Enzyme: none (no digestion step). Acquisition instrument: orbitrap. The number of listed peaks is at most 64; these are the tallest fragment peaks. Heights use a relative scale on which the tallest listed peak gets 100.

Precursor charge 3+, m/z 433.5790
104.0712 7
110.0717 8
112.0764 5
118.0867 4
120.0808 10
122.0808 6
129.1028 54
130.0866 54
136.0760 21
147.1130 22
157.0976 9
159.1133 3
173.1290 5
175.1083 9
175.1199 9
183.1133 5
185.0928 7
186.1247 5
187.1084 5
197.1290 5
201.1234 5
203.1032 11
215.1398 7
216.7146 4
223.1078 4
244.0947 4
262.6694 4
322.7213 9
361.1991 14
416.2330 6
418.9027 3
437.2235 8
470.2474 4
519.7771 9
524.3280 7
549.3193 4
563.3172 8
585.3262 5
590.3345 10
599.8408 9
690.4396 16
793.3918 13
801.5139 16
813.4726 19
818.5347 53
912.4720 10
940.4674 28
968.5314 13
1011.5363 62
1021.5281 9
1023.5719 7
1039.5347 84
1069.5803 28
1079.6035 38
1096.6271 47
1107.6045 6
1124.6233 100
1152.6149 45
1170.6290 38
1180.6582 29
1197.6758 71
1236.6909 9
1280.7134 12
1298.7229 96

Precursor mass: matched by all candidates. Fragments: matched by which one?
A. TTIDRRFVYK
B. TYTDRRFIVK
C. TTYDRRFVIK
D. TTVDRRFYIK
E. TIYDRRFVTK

The answer is TTYDRRFVIK, option C. For the b and y ions, the match counts are 5 for A, 6 for B, 9 for C, 6 for D and 4 for E.

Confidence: near certain, 99%
Assignments:
* 120.0808 = Imm-F
* 129.1028 = y1-H2O
* 130.0866 = y1-NH3
* 136.0760 = Imm-Y
* 147.1130 = y1
* 175.1083 = a2
* 185.0928 = b2-H2O
* 203.1032 = b2
* 590.3345 = y9-H2O^2
* 793.3918 = b6
* 801.5139 = y6-NH3
* 818.5347 = y6
* 912.4720 = a7
* 940.4674 = b7
* 1011.5363 = a8
* 1021.5281 = b8-H2O
* 1039.5347 = b8
* 1079.6035 = y8-NH3
* 1096.6271 = y8
* 1124.6233 = a9
* 1152.6149 = b9
* 1180.6582 = y9-NH3
* 1197.6758 = y9
* 1298.7229 = precursor